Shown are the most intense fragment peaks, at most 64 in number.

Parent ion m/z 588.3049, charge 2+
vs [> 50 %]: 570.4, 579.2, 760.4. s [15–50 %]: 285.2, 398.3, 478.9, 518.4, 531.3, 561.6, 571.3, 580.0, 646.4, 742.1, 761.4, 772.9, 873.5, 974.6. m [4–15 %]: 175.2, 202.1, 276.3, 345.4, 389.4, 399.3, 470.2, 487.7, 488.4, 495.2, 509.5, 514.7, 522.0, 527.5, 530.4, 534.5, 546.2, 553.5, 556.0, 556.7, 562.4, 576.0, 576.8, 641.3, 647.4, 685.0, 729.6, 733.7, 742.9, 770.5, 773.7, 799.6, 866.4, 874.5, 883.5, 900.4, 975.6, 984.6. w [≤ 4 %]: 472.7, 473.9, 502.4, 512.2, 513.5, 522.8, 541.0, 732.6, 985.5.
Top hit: NSTLNQELTR
Match probability: 0.99
Modifications: none
Chemical formula: C47H82N16O19
Error: +0.9 ppm
Intensity explained: 50%
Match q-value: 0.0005
Precursor neutral mass: 1174.595 Da
Residues whose order the peaks leave open: none
Annotation:
175.2 → y1
276.3 → y2
389.4 → y3
518.4 → y4
646.4 → y5
760.4 → y6
873.5 → y7
974.6 → y8
487.7 → y8++
531.3 → y9++
202.1 → b2
530.4 → b5
900.4 → b8
478.9 → y8-H2O++
285.2 → b3-H2O
398.3 → b4-H2O
641.3 → b6-NH3
770.5 → b7-NH3
883.5 → b8-NH3
984.6 → b9-NH3
579.2 → parent-H2O++
647.4 → y5 13C
761.4 → y6 13C
874.5 → y7 13C
975.6 → y8 13C

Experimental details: The study's record names Bathymodiolus thermophilus and Bathymodiolus azoricus. Sample conditions: material: gill tissue. Digestion was done with trypsin. Fragments were measured at unit resolution, so match them within 0.5 m/z.